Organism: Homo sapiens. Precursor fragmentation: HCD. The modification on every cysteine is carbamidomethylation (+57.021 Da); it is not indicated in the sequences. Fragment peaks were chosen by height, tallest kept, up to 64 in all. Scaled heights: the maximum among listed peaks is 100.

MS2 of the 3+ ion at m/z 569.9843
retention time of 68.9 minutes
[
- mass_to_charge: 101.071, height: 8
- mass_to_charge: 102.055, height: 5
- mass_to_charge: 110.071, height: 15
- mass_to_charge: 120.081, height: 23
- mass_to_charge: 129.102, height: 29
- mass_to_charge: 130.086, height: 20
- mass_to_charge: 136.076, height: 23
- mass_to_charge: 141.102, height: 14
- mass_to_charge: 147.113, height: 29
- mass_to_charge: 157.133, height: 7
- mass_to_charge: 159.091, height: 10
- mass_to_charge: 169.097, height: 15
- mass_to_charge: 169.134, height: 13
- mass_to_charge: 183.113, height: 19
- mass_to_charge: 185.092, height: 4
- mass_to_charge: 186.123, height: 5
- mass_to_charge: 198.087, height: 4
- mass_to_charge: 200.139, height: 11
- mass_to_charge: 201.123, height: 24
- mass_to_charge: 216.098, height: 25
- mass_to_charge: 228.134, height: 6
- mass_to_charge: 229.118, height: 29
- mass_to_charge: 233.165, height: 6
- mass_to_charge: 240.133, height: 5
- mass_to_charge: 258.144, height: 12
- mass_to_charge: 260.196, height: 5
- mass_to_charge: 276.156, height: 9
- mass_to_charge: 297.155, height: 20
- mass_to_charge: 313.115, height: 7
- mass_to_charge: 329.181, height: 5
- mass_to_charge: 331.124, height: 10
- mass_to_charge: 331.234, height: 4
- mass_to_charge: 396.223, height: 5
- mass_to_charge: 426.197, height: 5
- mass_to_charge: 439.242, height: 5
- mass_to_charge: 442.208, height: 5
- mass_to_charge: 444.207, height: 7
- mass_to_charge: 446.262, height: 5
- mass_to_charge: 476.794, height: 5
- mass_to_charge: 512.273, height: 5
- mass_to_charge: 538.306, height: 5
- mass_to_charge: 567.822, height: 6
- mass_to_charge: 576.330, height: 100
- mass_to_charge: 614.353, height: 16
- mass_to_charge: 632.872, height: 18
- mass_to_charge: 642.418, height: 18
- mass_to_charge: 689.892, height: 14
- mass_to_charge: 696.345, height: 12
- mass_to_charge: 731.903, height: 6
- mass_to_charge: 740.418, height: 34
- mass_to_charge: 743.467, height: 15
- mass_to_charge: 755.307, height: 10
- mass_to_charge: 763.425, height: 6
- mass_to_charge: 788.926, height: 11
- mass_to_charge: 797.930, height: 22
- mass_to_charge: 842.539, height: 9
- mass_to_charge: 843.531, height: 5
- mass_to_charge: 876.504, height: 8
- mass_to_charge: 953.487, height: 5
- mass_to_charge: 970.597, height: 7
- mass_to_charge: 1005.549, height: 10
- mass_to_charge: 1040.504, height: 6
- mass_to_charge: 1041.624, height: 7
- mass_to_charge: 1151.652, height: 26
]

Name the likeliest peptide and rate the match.
LDTNLPANRVPAGLEK [confident]

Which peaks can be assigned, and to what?
mz,ion
147.113,y1
276.156,y2
446.262,y4
614.353,y6
1151.652,y11
576.330,y11 2+
632.872,y12 2+
689.892,y13 2+
740.418,y14 2+
797.930,y15 2+
229.118,b2
444.207,b4
129.102,y1-H2O
130.086,y1-NH3
258.144,y2-H2O
567.822,y11-NH3 2+
731.903,y14-NH3 2+
788.926,y15-H2O 2+
426.197,b4-H2O
201.123,a2
141.102,int. PA-CO
169.097,int. PA
198.087,int. TN-H2O
200.139,int. NL-CO
216.098,int. TN
228.134,int. NL
313.115,int. DTN-H2O
329.181,int. TNL
331.124,int. DTN
396.223,int. NLPA
439.242,int. PANR
538.306,int. PANRV
102.055,imm. E